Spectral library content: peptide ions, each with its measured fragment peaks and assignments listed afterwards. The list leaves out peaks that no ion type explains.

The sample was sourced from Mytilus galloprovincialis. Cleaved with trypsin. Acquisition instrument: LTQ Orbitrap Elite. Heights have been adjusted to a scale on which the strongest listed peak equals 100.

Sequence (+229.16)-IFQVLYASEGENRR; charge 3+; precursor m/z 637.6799
101.070	10 <imm. Q>
120.081	21 <imm. F>
136.076	32 <imm. Y>
175.118	22 <y1>
230.170	57 <intact tag>
276.133	13 <int FQ>
343.254	22 <b1>
375.200	6 <int FQV>
428.238	11 <y3-NH3>
490.322	34 <b2>
590.387	14 <a3>
614.300	7 <y5-NH3>
618.380	100 <b3>
689.455	10 <a4>
717.448	67 <b4>
743.339	9 <y6-NH3>
830.368	14 <y7-NH3>
830.530	39 <b5>
901.407	24 <y8-NH3>
918.442	21 <y8>
1064.472	28 <y9-NH3>
1081.492	10 <y9>
1177.551	19 <y10-NH3>
ID confidence: 0.99

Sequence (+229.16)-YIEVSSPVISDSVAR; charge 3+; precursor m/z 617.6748
169.134	22 <int PV-CO>
175.119	24 <y1>
197.129	10 <int PV>
230.170	39 <intact tag>
393.234	18 <b1>
432.258	22 <y4>
506.321	33 <b2>
634.315	51 <y6>
635.360	100 <b3>
734.429	58 <b4>
747.397	75 <y7>
803.450	15 <b5-H2O>
821.458	30 <b5>
846.467	26 <y8>
890.484	50 <b6-H2O>
908.493	19 <b6>
943.525	18 <y9>
ID confidence: 0.99